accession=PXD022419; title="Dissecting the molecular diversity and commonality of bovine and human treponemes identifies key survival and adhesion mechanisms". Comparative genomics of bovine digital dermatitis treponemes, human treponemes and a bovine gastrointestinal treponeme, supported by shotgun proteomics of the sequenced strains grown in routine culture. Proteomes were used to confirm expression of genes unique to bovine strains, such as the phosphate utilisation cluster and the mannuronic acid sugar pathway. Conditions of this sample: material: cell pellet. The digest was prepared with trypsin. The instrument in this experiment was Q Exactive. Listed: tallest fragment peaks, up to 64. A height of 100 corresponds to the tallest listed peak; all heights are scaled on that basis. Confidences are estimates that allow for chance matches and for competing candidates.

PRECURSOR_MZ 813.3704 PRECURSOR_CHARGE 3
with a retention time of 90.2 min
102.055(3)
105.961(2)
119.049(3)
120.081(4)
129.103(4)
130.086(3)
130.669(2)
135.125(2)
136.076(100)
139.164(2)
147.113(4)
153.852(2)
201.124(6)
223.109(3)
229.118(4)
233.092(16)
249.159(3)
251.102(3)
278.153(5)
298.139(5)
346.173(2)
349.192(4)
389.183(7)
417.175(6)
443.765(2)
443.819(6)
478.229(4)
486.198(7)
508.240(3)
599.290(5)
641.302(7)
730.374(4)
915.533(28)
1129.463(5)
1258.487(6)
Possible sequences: {"(-17.03)-QAAYSLISSYLENNEMYEAMK": "good, 90%"}
Molecular formula: C107H160N24O37S2; Error: +3.1 ppm; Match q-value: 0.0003; Protein match: Band 7 domain-containing protein (FUT82_07710, A0A0B7H018); Residues whose order the peaks leave open: Q1-Y4, S5-I7, S8-L11, N13-M16
Fragment matches:
  136.08 imm Y
  233.09 int YS-H2O
  486.20 b5-H2O
  641.30 y5
  389.18 a4
  1258.49 y10
  417.18 b4
  201.12 int SL
  1129.46 y9
  599.29 b6-H2O
  278.15 y2
  129.10 y1-H2O
  147.11 y1
  730.37 b7
  349.19 y3
  478.23 y4
  223.11 int YS-CO
  102.06 imm E
  251.10 int YS
  130.09 y1-NH3